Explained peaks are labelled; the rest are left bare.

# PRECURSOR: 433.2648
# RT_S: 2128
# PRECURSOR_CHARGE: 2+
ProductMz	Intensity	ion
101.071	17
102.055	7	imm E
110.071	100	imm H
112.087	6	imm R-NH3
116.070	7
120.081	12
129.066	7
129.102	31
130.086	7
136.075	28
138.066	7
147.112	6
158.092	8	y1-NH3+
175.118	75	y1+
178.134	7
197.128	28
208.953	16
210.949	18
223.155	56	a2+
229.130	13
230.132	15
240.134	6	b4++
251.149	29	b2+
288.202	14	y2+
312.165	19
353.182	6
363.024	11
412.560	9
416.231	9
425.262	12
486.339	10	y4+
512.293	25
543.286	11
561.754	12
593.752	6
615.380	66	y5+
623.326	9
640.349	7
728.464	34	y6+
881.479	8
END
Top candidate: HLEVVLR, 99%
Modified residues: none | Molecular formula: C39H68N12O10 | Monoisotopic mass: 864.5181 Da | Error: -3.6 ppm | Share of listed intensity explained: 53% | Protein match: Dynein axonemal assembly factor 5 (DNAAF5, Q86Y56) | Measured neutral mass: 864.515 Da

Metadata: Source species: Homo sapiens. The sample: material: cells; treatment: bait: FLAG-S-USP46; extract: tandem affinity purification (anti-FLAG then S-protein). Enzyme: trypsin. MS instrument: Q Exactive | fragmentation: HCD.